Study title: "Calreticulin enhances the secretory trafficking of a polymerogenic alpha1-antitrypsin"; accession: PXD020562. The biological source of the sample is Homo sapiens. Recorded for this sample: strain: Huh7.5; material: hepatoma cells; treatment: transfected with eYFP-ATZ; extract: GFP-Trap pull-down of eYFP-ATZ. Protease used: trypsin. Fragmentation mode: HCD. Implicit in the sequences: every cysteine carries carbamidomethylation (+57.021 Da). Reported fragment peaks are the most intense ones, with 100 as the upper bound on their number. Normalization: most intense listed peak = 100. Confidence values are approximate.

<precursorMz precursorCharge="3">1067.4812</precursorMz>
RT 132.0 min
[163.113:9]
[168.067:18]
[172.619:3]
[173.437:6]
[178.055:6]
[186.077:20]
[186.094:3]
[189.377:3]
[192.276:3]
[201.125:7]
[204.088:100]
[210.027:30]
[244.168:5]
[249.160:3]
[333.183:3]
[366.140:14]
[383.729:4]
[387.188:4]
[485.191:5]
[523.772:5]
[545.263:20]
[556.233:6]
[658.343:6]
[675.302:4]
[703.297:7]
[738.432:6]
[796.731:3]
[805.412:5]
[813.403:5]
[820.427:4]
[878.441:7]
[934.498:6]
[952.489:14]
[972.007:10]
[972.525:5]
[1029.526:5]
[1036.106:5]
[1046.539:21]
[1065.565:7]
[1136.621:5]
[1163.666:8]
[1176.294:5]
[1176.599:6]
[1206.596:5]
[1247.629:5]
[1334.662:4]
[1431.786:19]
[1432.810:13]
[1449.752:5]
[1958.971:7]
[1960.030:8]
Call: YLGNATAIFFLPDEGK, glycosylated (about 1445 Da of glycan, composition uncertain) (high)
Observed mass: 3199.422 Da
Annotation: 333.183 [y3], 545.263 [y5], 658.343 [y6], 805.412 [y7], 952.489 [y8], 1065.565 [y9], 1136.621 [y10], 249.160 [a2], 168.067 [oxonium HexNAc-2H2O], 186.077 [oxonium HexNAc-H2O], 204.088 [oxonium HexNAc], 366.140 [oxonium HexHexNAc], 878.441 [Y0 2+], 1958.971 [Y1]